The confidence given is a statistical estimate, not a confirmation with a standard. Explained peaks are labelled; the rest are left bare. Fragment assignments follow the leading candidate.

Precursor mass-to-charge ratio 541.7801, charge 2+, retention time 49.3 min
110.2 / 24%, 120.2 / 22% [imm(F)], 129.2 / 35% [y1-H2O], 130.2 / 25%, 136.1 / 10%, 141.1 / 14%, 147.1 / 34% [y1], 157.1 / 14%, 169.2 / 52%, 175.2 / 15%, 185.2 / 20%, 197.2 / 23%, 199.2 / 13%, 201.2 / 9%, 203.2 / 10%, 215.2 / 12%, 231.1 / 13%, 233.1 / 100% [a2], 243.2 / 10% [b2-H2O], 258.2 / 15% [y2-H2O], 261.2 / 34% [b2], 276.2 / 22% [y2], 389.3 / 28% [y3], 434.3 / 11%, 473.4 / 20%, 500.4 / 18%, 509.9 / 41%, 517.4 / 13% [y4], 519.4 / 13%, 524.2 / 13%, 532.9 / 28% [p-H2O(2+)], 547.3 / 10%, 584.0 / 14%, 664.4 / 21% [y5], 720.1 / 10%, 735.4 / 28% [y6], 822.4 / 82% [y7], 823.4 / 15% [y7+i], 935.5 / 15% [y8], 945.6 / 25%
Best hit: M[Oxidation]LSAFQLEK, 99%
Modifications: oxidation on M1
Chemical formula: C48H79N11O15S
Calculated monoisotopic mass: 1081.5478 Da
Error: -2.0 ppm
Matched intensity: 54%
Cleavages seen: 8 of 8
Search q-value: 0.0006
Order taken from the database: none

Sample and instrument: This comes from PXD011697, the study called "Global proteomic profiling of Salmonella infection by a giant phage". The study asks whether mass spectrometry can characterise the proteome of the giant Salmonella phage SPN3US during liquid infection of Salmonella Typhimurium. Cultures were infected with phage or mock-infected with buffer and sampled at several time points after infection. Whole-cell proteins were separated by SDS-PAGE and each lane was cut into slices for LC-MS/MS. Sample conditions: organism: Salmonella enterica serovar Typhimurium; material: cells; medium: M9CA medium with glucose. The sample was digested using trypsin. Recorded on Orbitrap Fusion Lumos. Fragment masses are of low resolution, good to about 0.5 m/z.